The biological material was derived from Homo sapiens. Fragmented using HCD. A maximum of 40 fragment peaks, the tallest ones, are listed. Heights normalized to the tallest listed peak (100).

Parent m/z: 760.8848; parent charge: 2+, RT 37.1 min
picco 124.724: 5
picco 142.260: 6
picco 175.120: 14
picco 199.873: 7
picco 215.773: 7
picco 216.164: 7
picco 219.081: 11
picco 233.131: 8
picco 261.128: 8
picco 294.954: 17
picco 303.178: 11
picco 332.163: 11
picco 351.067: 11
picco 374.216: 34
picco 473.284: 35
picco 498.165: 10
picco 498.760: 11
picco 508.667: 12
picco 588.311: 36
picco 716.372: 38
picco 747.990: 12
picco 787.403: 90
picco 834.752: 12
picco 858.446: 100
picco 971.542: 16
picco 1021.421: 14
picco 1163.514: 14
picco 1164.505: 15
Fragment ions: y1 (175.120) | internal AM[+15.9949] (219.081) | a2 (233.131) | b2 (261.128) | y2 (303.178) | b3 (332.163) | y3 (374.216) | y4 (473.284) | y5 (588.311) | y6 (716.372) | y7 (787.403) | y8 (858.446)
Potential peptides:
- PYAAM[+15.9949]LAAQDVAQR - 99%
Modifications: oxidation on M5 | Elemental formula: C65H105N19O21S | Source protein: Small ribosomal subunit protein uS11 (RPS14, P62263) | Protein positions: 71-84